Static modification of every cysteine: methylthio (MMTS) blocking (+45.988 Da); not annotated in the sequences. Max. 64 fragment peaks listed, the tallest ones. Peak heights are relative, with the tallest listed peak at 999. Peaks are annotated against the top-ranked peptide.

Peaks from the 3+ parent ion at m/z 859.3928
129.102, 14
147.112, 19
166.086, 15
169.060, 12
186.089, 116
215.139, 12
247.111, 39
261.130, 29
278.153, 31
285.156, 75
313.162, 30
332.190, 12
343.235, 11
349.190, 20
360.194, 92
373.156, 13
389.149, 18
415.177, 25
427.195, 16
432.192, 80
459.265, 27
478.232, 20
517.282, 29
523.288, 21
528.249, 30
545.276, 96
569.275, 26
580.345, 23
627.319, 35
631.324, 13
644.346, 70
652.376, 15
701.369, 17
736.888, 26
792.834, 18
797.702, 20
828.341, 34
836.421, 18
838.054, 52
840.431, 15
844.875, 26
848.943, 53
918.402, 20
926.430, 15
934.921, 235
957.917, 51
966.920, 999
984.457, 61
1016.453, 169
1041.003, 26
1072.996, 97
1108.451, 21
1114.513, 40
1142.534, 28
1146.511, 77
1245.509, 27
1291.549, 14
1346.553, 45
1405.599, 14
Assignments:
- y1-H2O+, 129.102
- y1+, 147.112
- b2-NH3+, 169.060
- b2+, 186.089
- int(TI), 215.139
- int(VM[+15.9949]), 247.111
- y2-NH3+, 261.130
- y2+, 278.153
- b3+, 285.156
- y3+, 349.190
- int(VM[+15.9949]L), 360.194
- int(PM[+15.9949]GA), 373.156
- b4+, 432.192
- int(VM[+15.9949]LV), 459.265
- y4+, 478.232
- a5+, 517.282
- b5-NH3+, 528.249
- b5+, 545.276
- b6-CH4SO+, 580.345
- b6-NH3+, 627.319
- b6+, 644.346
- y22+++, 797.702
- y16++, 844.875
- y17++, 918.402
- y18-CH4SO++, 934.921
- y18-H2O++, 957.917
- y18++, 966.920
- y19-CH4SO++, 984.457
- y19++, 1016.453
- y20-CH4SO++, 1041.003
- y20++, 1072.996
- y10+, 1108.451
- y21-CH4SO++, 1114.513
- y21++, 1146.511
- y11+, 1245.509
- y12+, 1346.553
Sequence: ANVM[+15.9949]LVPM[+15.9949]GATITHDDEAAEEAMK - very strong
Chemical formula: C106H174N28O40S3 | Calculated mass: 2575.1604 Da | Neutral mass: 2575.157 Da

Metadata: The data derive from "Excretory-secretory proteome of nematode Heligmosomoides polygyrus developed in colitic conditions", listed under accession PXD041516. The origin of the sample is Heligmosomoides polygyrus bakeri. Experimental condition: material: excretory-secretory products; time: L4 stage (6 days post infection). The digest was prepared with trypsin. The experiment used LTQ Orbitrap Elite as its mass spectrometer.